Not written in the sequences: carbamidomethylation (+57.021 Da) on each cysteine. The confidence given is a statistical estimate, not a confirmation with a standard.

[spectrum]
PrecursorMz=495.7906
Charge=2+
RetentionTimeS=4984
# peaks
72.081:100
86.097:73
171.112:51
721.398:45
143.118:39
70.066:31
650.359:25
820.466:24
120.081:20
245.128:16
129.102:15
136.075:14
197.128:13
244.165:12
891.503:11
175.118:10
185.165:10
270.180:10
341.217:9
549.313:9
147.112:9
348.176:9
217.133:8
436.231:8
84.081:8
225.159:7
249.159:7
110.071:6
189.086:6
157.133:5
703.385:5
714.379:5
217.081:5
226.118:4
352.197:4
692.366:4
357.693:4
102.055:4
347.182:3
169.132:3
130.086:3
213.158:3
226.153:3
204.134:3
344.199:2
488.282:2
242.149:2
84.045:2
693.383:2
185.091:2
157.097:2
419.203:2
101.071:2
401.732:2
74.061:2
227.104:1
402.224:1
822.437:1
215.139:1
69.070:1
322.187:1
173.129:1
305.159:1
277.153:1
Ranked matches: {"VAVATINFR": "99%"}
Chemical formula: C45H75N13O12
Theoretical neutral mass: 989.5658 Da
Precursor error: +0.8 ppm
Matched intensity: 68%
From protein: NEDD4-binding protein 2-like 2 (N4bp2l2, Q8JZS6)
Location: 55-63
Taxon: Mus musculus
Precursor neutral mass: 989.567 Da
Stretches of unproven order: none
Marked peaks: y1 +R (175.118), y2 +F (322.187), y3 +N (436.231), y4 +I (549.313), y5 +T (650.359), y6 +A (721.398), y7 +V (820.466), y8 +A (891.503), b2 +VA (171.112), b3 +V (270.180), b4 +A (341.217), y2-NH3 (305.159), y3-NH3 (419.203), y6-H2O (703.385), y6-H2O 2+ (352.197), y7-H2O 2+ (401.732), y7-NH3 2+ (402.224), a2 (143.118), int TI-H2O (197.128), int TI (215.139), int AVA (242.149), imm(V) (72.081), imm(T) (74.061), imm(L/I) (86.097), imm(F) (120.081)

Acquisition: The sample derives from Mus musculus. The study asks how Anks3 mediates cilia-dependent polycystin signaling in the kidney. Anks3 was immunoprecipitated from primary kidney cell cultures of an inducible Pkd1 conditional mouse line, with (Pkd1 knockout) or without (wild type) in vitro doxycycline induction, three mice each. The Anks3 interactors and phosphorylation changes were compared by label-free proteomics. Sample details: strain: Pkd1 flox/flox; Pax8rtTA; TetOCre; material: primary kidney cell culture; extract: anti-Anks3 immunoprecipitate, 75 kDa gel band. Peptides were generated by digestion with trypsin. Mass spectrometer: Q Exactive Plus.